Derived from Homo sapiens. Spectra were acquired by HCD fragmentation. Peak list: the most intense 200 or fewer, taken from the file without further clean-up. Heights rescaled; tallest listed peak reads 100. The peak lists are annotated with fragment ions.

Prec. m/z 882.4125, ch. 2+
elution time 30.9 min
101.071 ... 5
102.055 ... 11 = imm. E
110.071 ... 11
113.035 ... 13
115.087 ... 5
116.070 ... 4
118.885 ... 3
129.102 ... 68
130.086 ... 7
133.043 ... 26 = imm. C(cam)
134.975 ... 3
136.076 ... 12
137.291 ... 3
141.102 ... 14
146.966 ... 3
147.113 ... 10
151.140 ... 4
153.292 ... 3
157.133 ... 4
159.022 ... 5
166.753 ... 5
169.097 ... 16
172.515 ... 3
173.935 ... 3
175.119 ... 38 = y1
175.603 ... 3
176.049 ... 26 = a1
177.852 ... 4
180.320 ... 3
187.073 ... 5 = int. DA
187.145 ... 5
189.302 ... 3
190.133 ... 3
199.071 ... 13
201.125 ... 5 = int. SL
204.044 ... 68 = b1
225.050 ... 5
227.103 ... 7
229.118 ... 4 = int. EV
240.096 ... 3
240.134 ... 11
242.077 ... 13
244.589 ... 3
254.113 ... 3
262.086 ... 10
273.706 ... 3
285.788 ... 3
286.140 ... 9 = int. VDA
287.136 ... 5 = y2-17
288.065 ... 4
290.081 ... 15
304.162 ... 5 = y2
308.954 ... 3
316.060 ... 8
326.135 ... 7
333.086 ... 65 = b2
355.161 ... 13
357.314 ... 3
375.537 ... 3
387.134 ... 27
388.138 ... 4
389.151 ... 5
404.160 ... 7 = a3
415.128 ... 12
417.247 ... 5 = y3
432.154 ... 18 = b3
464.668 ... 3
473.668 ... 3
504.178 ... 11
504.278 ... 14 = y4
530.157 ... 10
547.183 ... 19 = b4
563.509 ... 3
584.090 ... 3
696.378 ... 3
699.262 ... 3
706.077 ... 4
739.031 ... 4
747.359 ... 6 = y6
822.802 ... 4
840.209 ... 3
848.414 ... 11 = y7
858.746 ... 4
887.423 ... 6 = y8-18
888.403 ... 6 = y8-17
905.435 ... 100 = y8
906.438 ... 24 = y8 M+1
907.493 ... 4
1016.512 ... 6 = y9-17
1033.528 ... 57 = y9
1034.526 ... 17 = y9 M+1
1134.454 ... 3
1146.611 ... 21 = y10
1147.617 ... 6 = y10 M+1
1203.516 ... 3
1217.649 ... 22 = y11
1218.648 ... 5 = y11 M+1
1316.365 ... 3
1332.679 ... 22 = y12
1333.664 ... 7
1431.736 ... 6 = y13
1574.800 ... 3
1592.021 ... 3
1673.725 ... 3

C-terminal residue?
R (arginine).

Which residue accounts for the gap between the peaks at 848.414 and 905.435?
The step is 57.021; glycine (G) has residue mass 57.021 and matches it.

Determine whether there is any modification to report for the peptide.
Yes. The peptide carries the following: carbamylation on the N-terminus and carbamidomethylation on C1.

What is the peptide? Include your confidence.
1) (+43.01)-C(+57.02)EVDALKGTNESLER, probability 99%

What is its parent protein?
Vimentin (VIM, P08670), residues 328 to 342.

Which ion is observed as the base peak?
It is y8 at m/z 905.435: the last 8 residues (GTNESLER), charge 1+.

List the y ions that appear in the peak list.
y1, y2, y3, y4, y6, y7, y8, y9, y10, y11, y12 and y13.

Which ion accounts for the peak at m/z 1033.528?
At m/z 1033.528 the ion is y9, which denotes the last 9 residues (KGTNESLER), charge 1+.